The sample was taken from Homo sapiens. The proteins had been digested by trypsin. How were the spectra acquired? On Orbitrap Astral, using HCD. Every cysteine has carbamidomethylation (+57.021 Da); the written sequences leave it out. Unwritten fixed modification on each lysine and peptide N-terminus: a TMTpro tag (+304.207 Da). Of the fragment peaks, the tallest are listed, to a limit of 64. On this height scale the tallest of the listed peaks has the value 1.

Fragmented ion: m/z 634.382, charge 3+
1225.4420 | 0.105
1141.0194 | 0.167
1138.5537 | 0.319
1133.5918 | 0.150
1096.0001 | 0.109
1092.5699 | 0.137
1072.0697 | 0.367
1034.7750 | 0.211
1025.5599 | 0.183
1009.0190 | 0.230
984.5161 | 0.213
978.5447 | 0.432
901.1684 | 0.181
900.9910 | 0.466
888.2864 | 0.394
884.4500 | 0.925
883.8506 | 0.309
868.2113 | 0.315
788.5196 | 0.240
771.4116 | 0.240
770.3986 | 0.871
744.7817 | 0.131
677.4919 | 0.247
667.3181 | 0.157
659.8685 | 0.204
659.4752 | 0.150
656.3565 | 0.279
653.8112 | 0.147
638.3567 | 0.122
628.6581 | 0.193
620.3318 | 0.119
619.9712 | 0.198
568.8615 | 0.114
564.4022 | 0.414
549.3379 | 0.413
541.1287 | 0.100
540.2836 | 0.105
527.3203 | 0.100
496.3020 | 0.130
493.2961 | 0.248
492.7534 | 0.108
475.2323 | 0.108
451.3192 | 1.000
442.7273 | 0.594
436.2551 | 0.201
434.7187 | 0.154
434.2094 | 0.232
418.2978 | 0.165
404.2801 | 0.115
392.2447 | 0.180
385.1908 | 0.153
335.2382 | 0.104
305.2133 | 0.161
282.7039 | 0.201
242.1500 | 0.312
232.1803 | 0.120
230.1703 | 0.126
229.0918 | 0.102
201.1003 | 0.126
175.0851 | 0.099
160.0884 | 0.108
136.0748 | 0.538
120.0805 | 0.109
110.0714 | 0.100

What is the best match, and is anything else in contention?
STYNNVLQLIK (very high, 99%)

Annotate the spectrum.
136.0748 -> Y immonium, 282.7039 -> y(2)++, 305.2133 -> tag ion, 392.2447 -> b(1)+, 451.3192 -> y(1)+, 493.2961 -> b(2)+, 564.4022 -> y(2)+, 638.3567 -> b(3)-H2O+, 656.3565 -> b(3)+, 659.4752 -> y(3)-H2O+, 677.4919 -> y(3)+, 770.3986 -> b(4)+, 788.5196 -> y(4)-NH3+, 884.4500 -> b(5)+

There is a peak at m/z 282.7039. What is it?
m/z 282.7039 = y(2)++; the last 2 residues (IK), charge 2+.